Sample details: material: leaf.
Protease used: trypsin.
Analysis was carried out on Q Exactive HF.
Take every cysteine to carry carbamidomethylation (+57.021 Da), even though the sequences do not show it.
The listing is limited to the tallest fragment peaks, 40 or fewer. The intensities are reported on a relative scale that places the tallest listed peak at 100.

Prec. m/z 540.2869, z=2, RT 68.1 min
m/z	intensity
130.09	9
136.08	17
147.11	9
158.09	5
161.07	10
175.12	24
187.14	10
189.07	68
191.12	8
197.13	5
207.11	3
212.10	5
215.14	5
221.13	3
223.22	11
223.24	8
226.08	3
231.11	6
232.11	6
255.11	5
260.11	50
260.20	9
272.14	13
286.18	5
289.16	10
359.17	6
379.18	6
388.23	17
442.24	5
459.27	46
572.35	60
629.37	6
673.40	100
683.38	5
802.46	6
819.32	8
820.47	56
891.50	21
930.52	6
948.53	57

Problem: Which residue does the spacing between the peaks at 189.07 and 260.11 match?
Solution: The residue mass of alanine (A) is 71.04, which matches the gap of 71.04.

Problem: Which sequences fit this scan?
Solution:
1. MGAFTLAVNR: 99%

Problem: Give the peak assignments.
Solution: {"158.09": "y1-NH3", "161.07": "a2", "175.12": "y1", "187.14": "internal-TL-CO", "189.07": "b2", "197.13": "internal-TL-H2O", "215.14": "internal-TL", "232.11": "a3", "260.11": "b3", "272.14": "y2-NH3", "286.18": "internal-TLA", "289.16": "y2", "388.23": "y3", "442.24": "y4-NH3", "459.27": "y4", "572.35": "y5", "673.40": "y6", "802.46": "y7-H2O", "820.47": "y7", "891.50": "y8", "930.52": "y9-H2O", "948.53": "y9"}

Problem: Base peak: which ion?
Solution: That's y6 at m/z 673.40, in other words the last 6 residues (TLAVNR), charge 1+.